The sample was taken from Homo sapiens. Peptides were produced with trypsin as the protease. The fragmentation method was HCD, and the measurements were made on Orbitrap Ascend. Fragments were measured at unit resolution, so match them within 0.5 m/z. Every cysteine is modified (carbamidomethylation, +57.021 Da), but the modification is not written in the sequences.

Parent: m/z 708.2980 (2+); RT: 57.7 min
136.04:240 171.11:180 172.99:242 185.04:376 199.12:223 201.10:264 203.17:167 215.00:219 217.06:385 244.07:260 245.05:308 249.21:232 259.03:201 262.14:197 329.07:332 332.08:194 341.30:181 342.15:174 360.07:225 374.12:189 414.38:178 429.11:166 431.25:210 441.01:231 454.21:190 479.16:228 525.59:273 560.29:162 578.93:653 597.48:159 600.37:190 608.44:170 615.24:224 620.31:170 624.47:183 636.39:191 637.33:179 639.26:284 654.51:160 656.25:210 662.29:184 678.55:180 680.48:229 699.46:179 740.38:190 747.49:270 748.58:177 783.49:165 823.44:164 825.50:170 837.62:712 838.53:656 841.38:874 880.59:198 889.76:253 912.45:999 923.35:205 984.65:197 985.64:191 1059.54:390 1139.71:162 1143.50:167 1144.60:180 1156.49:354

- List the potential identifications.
  GSDPFASDCFFR[Label:13C(6)15N(4)], almost certain

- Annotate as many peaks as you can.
  y7 = 912.45 | y6 = 841.38 | y9(2+) = 578.93 | y8 = 1059.54 | y1 = 185.04 | y9 = 1156.49 | a4 = 329.07 | y4 = 639.26 | y3 = 479.16 | y2 = 332.08 | y10(2+) = 636.39 | b7 = 662.29 | precursor-H2O(2+) = 699.46

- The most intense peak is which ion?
  What appears at m/z 912.45 is y7, namely the last 7 residues (ASDCFFR), charge 1+.

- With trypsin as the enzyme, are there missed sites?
  No missed sites.

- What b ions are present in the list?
  b7.

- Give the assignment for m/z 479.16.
  Peak at m/z 479.16, assigned y3: the last 3 residues (FFR), charge 1+.